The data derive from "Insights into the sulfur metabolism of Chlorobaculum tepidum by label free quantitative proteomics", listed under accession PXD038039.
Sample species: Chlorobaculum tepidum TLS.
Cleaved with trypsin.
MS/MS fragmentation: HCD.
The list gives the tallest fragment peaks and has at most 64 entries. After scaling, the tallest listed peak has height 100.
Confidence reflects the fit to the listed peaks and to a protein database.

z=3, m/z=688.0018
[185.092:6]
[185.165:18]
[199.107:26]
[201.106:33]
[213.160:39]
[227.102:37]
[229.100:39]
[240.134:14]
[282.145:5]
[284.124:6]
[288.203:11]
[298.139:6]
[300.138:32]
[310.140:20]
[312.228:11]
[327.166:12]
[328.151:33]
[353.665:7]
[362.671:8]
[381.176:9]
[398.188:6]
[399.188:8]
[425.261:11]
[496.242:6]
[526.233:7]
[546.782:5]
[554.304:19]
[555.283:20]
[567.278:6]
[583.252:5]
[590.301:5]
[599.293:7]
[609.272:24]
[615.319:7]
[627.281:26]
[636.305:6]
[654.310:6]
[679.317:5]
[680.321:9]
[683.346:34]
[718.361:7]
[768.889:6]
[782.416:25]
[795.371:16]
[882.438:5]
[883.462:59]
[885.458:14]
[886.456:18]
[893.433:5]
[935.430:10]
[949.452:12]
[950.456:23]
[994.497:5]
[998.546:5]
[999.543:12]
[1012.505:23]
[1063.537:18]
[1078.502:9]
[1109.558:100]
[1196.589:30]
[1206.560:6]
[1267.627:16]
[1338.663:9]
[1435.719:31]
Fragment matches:
| m/z | ion |
|---|---|
| 288.203 | y2 +IR |
| 425.261 | y3 +H |
| 554.304 | y4 +E |
| 683.346 | y5 +E |
| 782.416 | y6 +V |
| 883.462 | y7 +T |
| 1012.505 | y8 +E |
| 1109.558 | y9 +P |
| 555.283 | y9++ |
| 1196.589 | y10 +S |
| 1267.627 | y11 +A |
| 1338.663 | y12 +A |
| 1435.719 | y13 +P |
| 718.361 | y13++ |
| 768.889 | y14++ +T |
| 229.100 | b2 +PM |
| 300.138 | b3 +A |
| 526.233 | b5 +PE |
| 627.281 | b6 +T |
| 795.371 | b8 +PA |
| 994.497 | y8-H2O |
| 609.272 | b6-H2O |
| 935.430 | b10-H2O |
| 201.106 | a2 |
| 185.092 | internal-SP |
| 199.107 | internal-TP |
| 227.102 | internal-PE |
| 240.134 | internal-PAA |
| 298.139 | internal-APE |
| 310.140 | internal-PET-H2O |
| 327.166 | internal-PAAS |
| 328.151 | internal-PET |
| 399.188 | internal-APET |
| 496.242 | internal-PETPA |
| 567.278 | internal-PETPAA |
First choice: PMAPETPAASPETVEEHIR (confidence 99%)
Chemical formula: C88H140N24O31S
Mass error: -0.1 ppm
Intensity explained: 73%
Bonds covered: 15 of 18
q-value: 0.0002
Protein match: DUF2934 domain-containing protein (CT1201, Q8KD53)
Organism: Chlorobaculum tepidum
Observed mass: 2060.984 Da